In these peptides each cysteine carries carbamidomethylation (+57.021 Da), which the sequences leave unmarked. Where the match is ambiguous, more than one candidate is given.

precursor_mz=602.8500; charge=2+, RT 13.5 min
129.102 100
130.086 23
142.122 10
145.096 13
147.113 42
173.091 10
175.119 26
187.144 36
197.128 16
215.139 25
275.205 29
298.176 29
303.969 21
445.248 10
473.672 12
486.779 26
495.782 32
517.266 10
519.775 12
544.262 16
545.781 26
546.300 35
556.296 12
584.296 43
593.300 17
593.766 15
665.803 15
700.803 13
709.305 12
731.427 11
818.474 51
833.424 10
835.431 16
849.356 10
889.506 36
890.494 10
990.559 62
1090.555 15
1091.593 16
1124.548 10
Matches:
1. LTTASQTNIKK [99%]
Molecular formula: C51H93N15O18; Theoretical neutral mass: 1203.6823 Da; Mass error: +2.6 ppm; Backbone bonds with an ion: 7 of 10; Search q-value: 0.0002; Species: Homo sapiens
Labelled peaks: 147.11: y1 | 275.21: y2 | 731.43: y6 | 818.47: y7 | 889.51: y8 | 990.56: y9 | 495.78: y9(2+) | 1091.59: y10 | 546.30: y10(2+) | 215.14: b2 | 129.10: y1-H2O | 130.09: y1-NH3 | 486.78: y9-H2O(2+) | 197.13: b2-H2O | 298.18: b3-H2O | 584.30: b6-H2O | 187.14: a2 | 145.10: TA-CO internal | 173.09: TA internal

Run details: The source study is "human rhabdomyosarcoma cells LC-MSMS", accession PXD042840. The sample was prepared from Homo sapiens. Sample details: run type: blank. The protease used was trypsin. Instrument used: Q Exactive HF. Fragmentation used: HCD.